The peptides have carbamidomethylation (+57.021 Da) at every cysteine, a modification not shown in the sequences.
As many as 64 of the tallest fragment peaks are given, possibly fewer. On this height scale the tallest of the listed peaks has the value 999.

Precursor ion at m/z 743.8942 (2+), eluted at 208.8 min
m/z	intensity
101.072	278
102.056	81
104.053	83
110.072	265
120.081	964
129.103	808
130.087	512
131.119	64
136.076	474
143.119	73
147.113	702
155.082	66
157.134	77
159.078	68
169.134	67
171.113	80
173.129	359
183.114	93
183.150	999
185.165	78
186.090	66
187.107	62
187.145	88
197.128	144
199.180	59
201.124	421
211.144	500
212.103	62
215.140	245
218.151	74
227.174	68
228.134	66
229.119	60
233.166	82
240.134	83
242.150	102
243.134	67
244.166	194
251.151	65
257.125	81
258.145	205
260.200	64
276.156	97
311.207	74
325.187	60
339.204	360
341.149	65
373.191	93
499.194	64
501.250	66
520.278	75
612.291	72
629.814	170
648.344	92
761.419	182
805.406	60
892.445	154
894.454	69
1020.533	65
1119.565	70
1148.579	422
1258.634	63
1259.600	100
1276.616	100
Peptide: PLQGAQMLQMLEK
Match confidence: 99%
Modifications: none | Calculated monoisotopic mass: 1485.7684 Da | Cleavages seen: 9 of 12 | Taxon: Homo sapiens | Order taken from the database: P1-L2, G4-A5, M10-L11
Fragment matches: 101.072 immonium Q | 102.056 immonium E | 104.053 immonium M | 129.103 y1-H2O | 130.087 y1-NH3 | 147.113 y1 | 183.150 a2 | 211.144 b2 | 215.140 LE-CO internal | 242.150 LQ internal | 243.134 LE internal | 257.125 QGA internal | 258.145 y2-H2O | 276.156 y2 | 311.207 a3 | 339.204 b3 | 373.191 QML internal | 501.250 QMLQ internal | 520.278 y4 | 629.814 y11-H2O++ | 648.344 y5 | 761.419 y6 | 892.445 y7 | 1020.533 y8 | 1148.579 y10 | 1258.634 y11-H2O | 1259.600 y11-NH3 | 1276.616 y11

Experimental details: The sample originates from Homo sapiens. Fragmentation: HCD.